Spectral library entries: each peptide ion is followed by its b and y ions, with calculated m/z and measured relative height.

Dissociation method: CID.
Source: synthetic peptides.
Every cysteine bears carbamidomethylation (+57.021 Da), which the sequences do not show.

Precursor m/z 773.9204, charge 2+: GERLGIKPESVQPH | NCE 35
253.1295   19 (y2)
343.1725   4 (b3)
381.1881   2 (y3)
456.2565   3 (b4)
480.2565   1 (y4)
513.2780   2 (b5)
567.2885   9 (y5)
583.8300   2 (b11^2+)
626.3621   20 (b6)
647.8593   13 (b12^2+)
696.3311   16 (y6)
745.4097   2 (y13^2+)
754.4570   47 (b7)
793.3839   25 (y7)
851.5098   2 (b8)
921.4789   10 (y8)
980.5524   13 (b9)
1067.5844   2 (b10)
1091.5844   2 (y10)
1166.6528   20 (b11)
1204.6685   2 (y11)
1294.7114   100 (b12)
1391.7642   2 (b13)

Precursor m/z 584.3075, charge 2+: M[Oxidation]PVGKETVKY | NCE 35
182.0812   3 (y1)
245.0954   11 (b2)
310.1761   25 (y2)
344.1638   17 (b3)
409.2445   3 (y3)
429.7231   2 (b8^2+)
462.2635   34 (y8^2+)
493.7706   100 (b9^2+)
510.2922   16 (y4)
529.2803   8 (b5)
639.3348   11 (y5)
658.3229   5 (b6)
759.3705   5 (b7)
767.4298   3 (y6)
824.4512   33 (y7)
858.4390   53 (b8)
923.5197   11 (y8)
986.5339   2 (b9)
1020.5724   5 (y9)

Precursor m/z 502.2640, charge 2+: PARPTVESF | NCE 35
166.0863   24 (y1)
169.0972   2 (b2)
253.1183   43 (y2)
311.6872   5 (b6^2+)
325.1983   17 (b3)
376.2085   25 (b7^2+)
382.1609   6 (y3)
419.7245   100 (b8^2+)
453.7376   1 (y8^2+)
481.2293   4 (y4)
523.2987   6 (b5)
582.2770   1 (y5)
622.3671   35 (b6)
679.3297   15 (y6)
751.4097   84 (b7)
835.4308   3 (y7)
838.4418   29 (b8)
906.4680   2 (y8)

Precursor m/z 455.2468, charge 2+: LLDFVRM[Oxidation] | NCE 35
166.0532   2 (y1)
227.1754   29 (b2)
322.1544   9 (y2)
342.2024   15 (b3)
398.7047   3 (y6^2+)
421.2228   10 (y3)
489.2708   3 (b4)
568.2912   14 (y4)
588.3392   4 (b5)
683.3181   100 (y5)
744.4403   6 (b6)
796.4022   5 (y6)